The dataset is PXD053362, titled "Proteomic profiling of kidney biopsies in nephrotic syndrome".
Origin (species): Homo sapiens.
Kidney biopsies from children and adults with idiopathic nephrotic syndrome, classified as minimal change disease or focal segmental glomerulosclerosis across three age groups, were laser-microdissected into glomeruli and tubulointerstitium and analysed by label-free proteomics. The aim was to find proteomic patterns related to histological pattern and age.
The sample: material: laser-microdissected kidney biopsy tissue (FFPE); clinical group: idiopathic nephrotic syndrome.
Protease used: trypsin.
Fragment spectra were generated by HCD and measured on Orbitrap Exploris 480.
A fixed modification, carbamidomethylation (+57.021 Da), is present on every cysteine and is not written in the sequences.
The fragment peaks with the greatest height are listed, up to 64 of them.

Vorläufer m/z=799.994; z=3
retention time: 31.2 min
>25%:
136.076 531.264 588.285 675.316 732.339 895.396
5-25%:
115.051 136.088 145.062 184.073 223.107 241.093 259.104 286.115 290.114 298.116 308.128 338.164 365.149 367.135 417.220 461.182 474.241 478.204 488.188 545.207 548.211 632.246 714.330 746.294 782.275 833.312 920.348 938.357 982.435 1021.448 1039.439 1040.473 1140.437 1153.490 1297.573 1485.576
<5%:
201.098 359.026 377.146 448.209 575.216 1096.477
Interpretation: GGGGGGYGSGGSSYGSGGGSYGSGGGGGGGR[Methyl], high
Calculated monoisotopic mass: 2396.9602 Da
Observed mass: 2396.960 Da
Order not shown by the fragments: G6-S13, G15-S16, G27-R31
Peak annotations: b2 = 115.051 | immonium Y = 136.076 | int(GS) = 145.062 | int(GSGG) = 259.104 | b5 = 286.115 | y9 2+ = 338.164 | int(GYGS) = 365.149 | y5 = 417.220 | y11 2+ = 448.209 | y6 = 474.241 | b7-H2O = 488.188 | y7 = 531.264 | b8-H2O = 545.207 | y8 = 588.285 | b9-H2O = 632.246 | y9 = 675.316 | y10-H2O = 714.330 | y10 = 732.339 | b11-H2O = 746.294 | b12-H2O = 833.312 | y11 = 895.396 | b13-H2O = 920.348 | b13 = 938.357 | y12 = 982.435 | y13-H2O = 1021.448 | y13 = 1039.439 | y14 = 1096.477 | b15-H2O = 1140.437 | y15 = 1153.490 | y17 = 1297.573 | b20-H2O = 1485.576